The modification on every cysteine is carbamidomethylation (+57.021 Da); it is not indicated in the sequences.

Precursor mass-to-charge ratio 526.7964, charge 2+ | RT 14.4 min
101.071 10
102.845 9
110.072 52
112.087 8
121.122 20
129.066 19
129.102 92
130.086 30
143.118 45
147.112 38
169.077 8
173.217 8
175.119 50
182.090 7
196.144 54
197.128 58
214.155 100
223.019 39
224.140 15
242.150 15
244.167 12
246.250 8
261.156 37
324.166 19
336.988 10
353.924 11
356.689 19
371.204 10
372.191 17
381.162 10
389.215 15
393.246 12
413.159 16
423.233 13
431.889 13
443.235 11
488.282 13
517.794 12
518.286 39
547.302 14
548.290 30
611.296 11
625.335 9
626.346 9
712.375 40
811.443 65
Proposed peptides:
1) QIVSHVQNK	confident, 99%
PTMs: none
Bonds covered: 7 of 8
Protein: Constitutive coactivator of PPAR-gamma-like protein 1 (FAM120A, Q9NZB2)
Protein positions: 121-129
Taxon: Homo sapiens
Neutral mass: 1051.578 Da
Peak assignments: 214.155 a2 | 129.102 y1-H2O | 811.443 y7 | 110.072 Imm-H | 712.375 y6 | 518.286 precursor-NH3^2 | 147.112 y1 | 261.156 y2 | 130.086 y1-NH3 | 548.290 b5-NH3 | 356.689 y6^2 | 324.166 internal VSH | 372.191 y3-NH3 | 389.215 y3 | 224.140 b2-H2O | 242.150 b2 | 547.302 b5-H2O | 423.233 internal VSHV | 488.282 y4 | 517.794 precursor-H2O^2 | 371.204 y3-H2O | 101.071 a1 | 625.335 y5

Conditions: The biological material was derived from Homo sapiens. Sample details: material: liver tissue; method: LC-MS/MS, Q Exactive HF. MS/MS fragmentation: HCD.